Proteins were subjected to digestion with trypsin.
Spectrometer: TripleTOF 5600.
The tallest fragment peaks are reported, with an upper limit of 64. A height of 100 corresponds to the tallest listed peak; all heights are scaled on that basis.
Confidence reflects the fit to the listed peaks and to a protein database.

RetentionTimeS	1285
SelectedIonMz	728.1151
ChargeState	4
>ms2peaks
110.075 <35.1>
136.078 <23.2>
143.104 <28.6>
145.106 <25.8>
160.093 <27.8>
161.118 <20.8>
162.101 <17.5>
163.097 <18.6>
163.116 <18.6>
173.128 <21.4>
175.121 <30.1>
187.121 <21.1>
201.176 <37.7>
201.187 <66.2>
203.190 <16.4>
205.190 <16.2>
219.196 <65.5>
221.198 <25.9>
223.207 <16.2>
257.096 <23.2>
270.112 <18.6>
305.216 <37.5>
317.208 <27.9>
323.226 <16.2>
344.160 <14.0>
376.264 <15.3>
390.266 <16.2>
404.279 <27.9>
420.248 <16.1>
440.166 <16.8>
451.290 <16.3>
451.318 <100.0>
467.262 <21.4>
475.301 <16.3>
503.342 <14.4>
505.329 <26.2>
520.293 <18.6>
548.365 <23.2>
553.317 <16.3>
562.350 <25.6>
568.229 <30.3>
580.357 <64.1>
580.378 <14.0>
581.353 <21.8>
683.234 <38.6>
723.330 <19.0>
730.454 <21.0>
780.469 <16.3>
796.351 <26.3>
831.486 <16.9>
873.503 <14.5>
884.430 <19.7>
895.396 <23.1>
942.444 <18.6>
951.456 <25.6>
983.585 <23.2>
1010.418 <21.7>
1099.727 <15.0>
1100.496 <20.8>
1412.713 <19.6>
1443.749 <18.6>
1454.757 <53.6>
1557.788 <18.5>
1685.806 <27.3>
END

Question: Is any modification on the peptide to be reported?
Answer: The answer is yes: acetylation on the N-terminus, an iTRAQ 8-plex tag on K9 and an iTRAQ 8-plex tag on K19.

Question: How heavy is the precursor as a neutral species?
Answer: The m/z less the proton mass (1.00728), all multiplied by 4, is 2908.431 Da.

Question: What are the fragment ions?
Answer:
440.17 b3
451.32 y1
562.35 y2-H2O
568.23 b4
580.36 y2
683.23 b5
780.47 y4
895.40 b7
942.44 b13-H2O++
951.46 b13++
1010.42 b8
1100.50 b16-NH3++
1685.81 b11

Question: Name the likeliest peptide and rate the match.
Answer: [+42.0106]-MEHQDLVDK[+304.2054]NEESVESIEK[+304.2054]
Estimated probability: 0.99

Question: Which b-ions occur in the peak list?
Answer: b3, b4, b5, b7, b8, b11 and b13.

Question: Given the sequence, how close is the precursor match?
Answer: The theoretical value, m/z 728.1219, yields a relative error of -9.4 ppm.